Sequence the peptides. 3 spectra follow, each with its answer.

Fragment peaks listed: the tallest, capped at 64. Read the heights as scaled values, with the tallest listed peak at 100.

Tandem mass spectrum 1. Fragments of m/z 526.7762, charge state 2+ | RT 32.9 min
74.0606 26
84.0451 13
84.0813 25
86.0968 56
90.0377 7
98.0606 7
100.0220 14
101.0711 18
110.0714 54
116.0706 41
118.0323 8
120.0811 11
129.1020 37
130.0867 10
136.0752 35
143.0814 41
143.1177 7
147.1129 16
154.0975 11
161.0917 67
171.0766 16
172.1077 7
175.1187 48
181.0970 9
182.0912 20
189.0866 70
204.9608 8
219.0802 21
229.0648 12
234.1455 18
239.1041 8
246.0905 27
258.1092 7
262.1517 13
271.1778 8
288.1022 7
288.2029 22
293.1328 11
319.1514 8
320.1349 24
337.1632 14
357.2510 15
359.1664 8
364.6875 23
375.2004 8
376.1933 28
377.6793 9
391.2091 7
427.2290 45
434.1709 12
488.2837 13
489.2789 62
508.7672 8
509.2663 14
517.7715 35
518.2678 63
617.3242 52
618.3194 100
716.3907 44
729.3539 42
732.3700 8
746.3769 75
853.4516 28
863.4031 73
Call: QAHVELAER
Confidence: high
Alternative assignments: nothing close
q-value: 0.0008; Source protein: DNA polymerase delta catalytic subunit (POLD1, P28340)
Marked peaks:
74.0606 26 none
84.0451 13 Imm-E-H2O
84.0813 25 none
86.0968 56 Imm-L/I
90.0377 7 none
98.0606 7 none
100.0220 14 none
101.0711 18 a1
110.0714 54 Imm-H
116.0706 41 none
118.0323 8 none
120.0811 11 none
129.1020 37 none
130.0867 10 none
136.0752 35 none
143.0814 41 none
143.1177 7 none
147.1129 16 none
154.0975 11 none
161.0917 67 none
171.0766 16 none
172.1077 7 a2
175.1187 48 y1
181.0970 9 none
182.0912 20 b2-H2O
189.0866 70 none
204.9608 8 none
219.0802 21 none
229.0648 12 none
234.1455 18 none
239.1041 8 none
246.0905 27 none
258.1092 7 none
262.1517 13 none
271.1778 8 none
288.1022 7 none
288.2029 22 none
293.1328 11 none
319.1514 8 b3-H2O
320.1349 24 b3-NH3
337.1632 14 b3
357.2510 15 none
359.1664 8 none
364.6875 23 none
375.2004 8 y3
376.1933 28 none
377.6793 9 none
391.2091 7 none
427.2290 45 y7^2+
434.1709 12 none
488.2837 13 y4
489.2789 62 none
508.7672 8 none
509.2663 14 none
517.7715 35 p-H2O^2+
518.2678 63 p-NH3^2+
617.3242 52 y5
618.3194 100 none
716.3907 44 y6
729.3539 42 none
732.3700 8 b7-NH3
746.3769 75 none
853.4516 28 y7
863.4031 73 none

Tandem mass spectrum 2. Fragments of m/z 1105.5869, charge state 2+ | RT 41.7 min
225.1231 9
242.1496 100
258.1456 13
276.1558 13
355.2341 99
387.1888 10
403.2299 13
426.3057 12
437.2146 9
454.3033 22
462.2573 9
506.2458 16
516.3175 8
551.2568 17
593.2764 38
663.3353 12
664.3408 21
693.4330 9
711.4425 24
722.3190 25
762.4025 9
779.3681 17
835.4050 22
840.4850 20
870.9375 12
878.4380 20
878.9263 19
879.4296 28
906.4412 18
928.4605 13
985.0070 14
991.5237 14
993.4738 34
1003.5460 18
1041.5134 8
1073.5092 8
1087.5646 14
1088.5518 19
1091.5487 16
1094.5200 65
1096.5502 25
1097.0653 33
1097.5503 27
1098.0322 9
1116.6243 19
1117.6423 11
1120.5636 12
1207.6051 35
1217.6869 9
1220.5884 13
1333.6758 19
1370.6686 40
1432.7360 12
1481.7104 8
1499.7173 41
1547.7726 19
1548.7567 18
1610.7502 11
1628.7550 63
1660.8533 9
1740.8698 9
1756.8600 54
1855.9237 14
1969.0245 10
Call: LQLVKEEYITSALESTEEK
Confidence: fairly high
Alternative assignments: nothing close
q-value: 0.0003; Source protein: Kinesin-like protein KIF11 (KIF11, P52732)
Marked peaks:
225.1231 9 b2-NH3
242.1496 100 b2
258.1456 13 y2-H2O
276.1558 13 y2
355.2341 99 b3
387.1888 10 y3-H2O
403.2299 13 none
426.3057 12 a4
437.2146 9 none
454.3033 22 b4
462.2573 9 none
506.2458 16 y4
516.3175 8 none
551.2568 17 none
593.2764 38 y5
663.3353 12 none
664.3408 21 none
693.4330 9 b6-H2O
711.4425 24 b6
722.3190 25 y6
762.4025 9 none
779.3681 17 none
835.4050 22 y7
840.4850 20 b7
870.9375 12 none
878.4380 20 none
878.9263 19 y15^2+
879.4296 28 y15^2+ M+1
906.4412 18 y8
928.4605 13 y16^2+
985.0070 14 y17^2+
991.5237 14 none
993.4738 34 y9
1003.5460 18 b8
1041.5134 8 none
1073.5092 8 none
1087.5646 14 none
1088.5518 19 none
1091.5487 16 none
1094.5200 65 y10
1096.5502 25 none
1097.0653 33 p-NH3^2+
1097.5503 27 none
1098.0322 9 none
1116.6243 19 b9
1117.6423 11 none
1120.5636 12 none
1207.6051 35 y11
1217.6869 9 b10
1220.5884 13 none
1333.6758 19 none
1370.6686 40 y12
1432.7360 12 none
1481.7104 8 y13-H2O
1499.7173 41 y13
1547.7726 19 none
1548.7567 18 none
1610.7502 11 y14-H2O
1628.7550 63 y14
1660.8533 9 none
1740.8698 9 none
1756.8600 54 y15
1855.9237 14 y16
1969.0245 10 y17
Another precursor seems to contribute: LGEHNIDVLEGNEQFINAAK/2 at m/z 1106.06, with y4 403.23, b4 437.21, y5 516.32, b5 551.26, b6 664.34, b7 779.37, b8 878.44, b9 991.52, y10 1091.55, b10 1120.56, y11 1220.59, y12 1333.68, y13 1432.74, y14 1547.77, y15 1660.85

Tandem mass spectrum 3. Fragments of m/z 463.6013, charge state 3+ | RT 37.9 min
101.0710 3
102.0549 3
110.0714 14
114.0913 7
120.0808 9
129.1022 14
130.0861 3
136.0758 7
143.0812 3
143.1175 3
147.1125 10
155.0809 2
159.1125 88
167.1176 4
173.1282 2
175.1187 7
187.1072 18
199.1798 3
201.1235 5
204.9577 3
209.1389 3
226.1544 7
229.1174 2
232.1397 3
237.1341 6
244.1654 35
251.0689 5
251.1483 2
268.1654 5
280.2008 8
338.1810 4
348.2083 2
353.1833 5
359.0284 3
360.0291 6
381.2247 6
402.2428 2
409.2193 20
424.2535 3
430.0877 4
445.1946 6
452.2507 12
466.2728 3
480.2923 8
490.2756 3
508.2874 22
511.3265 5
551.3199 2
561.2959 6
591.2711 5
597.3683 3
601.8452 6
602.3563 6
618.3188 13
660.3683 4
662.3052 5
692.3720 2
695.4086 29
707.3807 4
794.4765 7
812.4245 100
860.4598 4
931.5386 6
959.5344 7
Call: SVASIHVPSPAVPK
Confidence: high
Alternative assignments: nothing close
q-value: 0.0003
Marked peaks:
101.0710 3 none
102.0549 3 none
110.0714 14 Imm-H
114.0913 7 none
120.0808 9 none
129.1022 14 y1-H2O
130.0861 3 y1-NH3
136.0758 7 none
143.0812 3 none
143.1175 3 none
147.1125 10 y1
155.0809 2 none
159.1125 88 a2
167.1176 4 none
173.1282 2 none
175.1187 7 none
187.1072 18 b2
199.1798 3 none
201.1235 5 none
204.9577 3 none
209.1389 3 none
226.1544 7 y2-H2O
229.1174 2 none
232.1397 3 none
237.1341 6 none
244.1654 35 y2
251.0689 5 none
251.1483 2 none
268.1654 5 PAV internal
280.2008 8 none
338.1810 4 SIH internal
348.2083 2 y7^2+
353.1833 5 PSPA internal
359.0284 3 none
360.0291 6 none
381.2247 6 none
402.2428 2 none
409.2193 20 ASIH internal
424.2535 3 none
430.0877 4 none
445.1946 6 none
452.2507 12 PSPAV internal
466.2728 3 y9^2+
480.2923 8 none
490.2756 3 none
508.2874 22 none
511.3265 5 y5
551.3199 2 none
561.2959 6 none
591.2711 5 none
597.3683 3 none
601.8452 6 y12^2+
602.3563 6 none
618.3188 13 none
660.3683 4 none
662.3052 5 none
692.3720 2 none
695.4086 29 y7
707.3807 4 none
794.4765 7 y8
812.4245 100 none
860.4598 4 b9-H2O
931.5386 6 y9
959.5344 7 none

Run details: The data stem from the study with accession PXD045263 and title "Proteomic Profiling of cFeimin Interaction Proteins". The material is from Homo sapiens. Sample details: strain: HSkMC; material: skeletal muscle cells; genotype: overexpression of Flag-tagged cFeimin; treatment: adenoviral infection; bait Flag-cFeimin; time: 48 h differentiation; extract: anti-Flag (DYKDDDK) agarose pull-down; fraction: gel region 75-150 kDa. Proteins were cut into peptides with trypsin. Mass spectrometer Orbitrap Fusion, fragmentation HCD.